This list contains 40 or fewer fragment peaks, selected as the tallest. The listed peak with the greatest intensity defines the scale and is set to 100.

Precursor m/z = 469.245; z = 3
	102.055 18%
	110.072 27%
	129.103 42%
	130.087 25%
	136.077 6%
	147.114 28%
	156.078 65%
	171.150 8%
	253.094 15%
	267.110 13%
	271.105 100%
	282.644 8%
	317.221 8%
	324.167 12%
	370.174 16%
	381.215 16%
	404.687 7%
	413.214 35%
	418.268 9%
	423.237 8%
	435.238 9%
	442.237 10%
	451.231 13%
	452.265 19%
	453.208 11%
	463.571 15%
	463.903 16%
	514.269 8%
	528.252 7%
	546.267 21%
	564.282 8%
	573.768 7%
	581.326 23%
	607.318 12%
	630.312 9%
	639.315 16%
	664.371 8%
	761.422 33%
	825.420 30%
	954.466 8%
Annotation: y1 +K at 147.114, y3 +GL at 317.221, y4 +T at 418.268, y5 +Y at 581.326, y7 +PM(ox) at 825.420, y7++ at 413.214, y8 +E at 954.466, y9++ +H at 546.267, y11++ +SV at 639.315, b4 at 452.265, b10++ at 573.768, b11++ +L at 630.312, y1-H2O at 129.103, y1-NH3 at 130.087, y6-CH4SO at 664.371, y7-CH4SO at 761.422, y7-CH4SO++ at 381.215, y9-CH4SO++ at 514.269, y11-CH4SO++ at 607.318, b4-NH3 at 435.238, b5-NH3 at 564.282, b5-NH3++ at 282.644, b7-NH3++ at 404.687, p-NH3+++ at 463.571, internal HE at 267.110, internal SVH at 324.167, internal SVHE at 453.208, imm(E) at 102.055, imm(H) at 110.072, imm(Y) at 136.077, p-NH3+++ isotope at 463.903
Interpretation: KSVHEPM(ox)YTGLK - very high, 99%
Molecular formula: C62H100N16O19S; Explained intensity: 68%; Backbone bonds with an ion: 9 of 11; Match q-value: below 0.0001; Protein match: ATP synthase subunit alpha (atpA, A0A4P6HP40)

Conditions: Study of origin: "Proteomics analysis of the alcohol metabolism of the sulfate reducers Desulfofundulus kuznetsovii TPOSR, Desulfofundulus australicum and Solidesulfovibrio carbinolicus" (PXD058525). The sample: material: cells; genotype: wild type; treatment: electron donor: methanol; dose: 20 mM; medium: sulfate basal medium with cobalt and vitamin B12; time: mid-exponential phase. Protease used: trypsin. MS2 spectra: HCD, acquired on Orbitrap Exploris 480.